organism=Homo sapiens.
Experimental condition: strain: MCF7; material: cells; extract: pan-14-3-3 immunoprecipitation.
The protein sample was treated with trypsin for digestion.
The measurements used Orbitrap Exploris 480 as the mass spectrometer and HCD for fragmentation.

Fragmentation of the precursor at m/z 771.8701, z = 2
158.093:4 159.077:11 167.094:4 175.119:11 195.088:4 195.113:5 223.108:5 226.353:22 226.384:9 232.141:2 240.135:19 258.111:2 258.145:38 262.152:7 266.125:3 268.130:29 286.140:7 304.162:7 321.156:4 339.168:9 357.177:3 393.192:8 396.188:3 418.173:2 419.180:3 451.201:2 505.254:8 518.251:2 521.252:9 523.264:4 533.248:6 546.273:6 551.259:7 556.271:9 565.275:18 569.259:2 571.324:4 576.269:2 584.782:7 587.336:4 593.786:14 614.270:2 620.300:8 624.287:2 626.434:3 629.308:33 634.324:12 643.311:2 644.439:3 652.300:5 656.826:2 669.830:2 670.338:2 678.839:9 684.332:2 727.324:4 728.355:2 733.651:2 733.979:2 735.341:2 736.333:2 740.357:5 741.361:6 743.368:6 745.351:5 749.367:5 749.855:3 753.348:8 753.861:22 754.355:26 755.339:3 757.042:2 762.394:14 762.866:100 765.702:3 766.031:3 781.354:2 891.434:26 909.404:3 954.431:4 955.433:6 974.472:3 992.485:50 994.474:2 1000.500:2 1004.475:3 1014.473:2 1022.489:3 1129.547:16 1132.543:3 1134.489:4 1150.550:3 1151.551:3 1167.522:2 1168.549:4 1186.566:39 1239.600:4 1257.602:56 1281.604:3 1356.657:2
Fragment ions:
y1	175.119
y2	262.152
y3	393.192
y4	521.252
y6	762.394
y7	891.434
y8	992.485
y9	1129.547
y9^2	565.275
y10	1186.566
y10^2	593.786
y11	1257.602
y11^2	629.308
y12	1356.657
y12^2	678.839
b2	286.140
b3	357.177
b5	551.259
b6	652.300
b7	781.354
b8	909.404
b9	1022.489
b10	1150.550
b11	1281.604
y1-NH3	158.093
y8-H2O	974.472
y9-H2O^2	556.271
y10-H2O	1168.549
y10-H2O^2	584.782
y11-H2O	1239.600
y11-H2O^2	620.300
y12-H2O^2	669.830
b2-H2O	268.130
b3-H2O	339.168
b4-H2O	396.188
b5-H2O	533.248
b9-H2O	1004.475
b10-H2O	1132.543
a1	159.077
a2	258.145
a5	523.264
prec-H2O^2	762.866
GH-CO internal	167.094
GH internal	195.088
EQ internal	258.111
AGH internal	266.125
y12-H2O^2 13C	670.338
b10 13C	1151.551
Best hit: E[Carbamidomethyl]VAGHTEQLQMSR, probability 80% or [Carbamidomethyl]-EVAGHTEQLQMSR, probability 10%
The doubt is over which residue is modified.
Species: Homo sapiens; Measured neutral mass: 1541.726 Da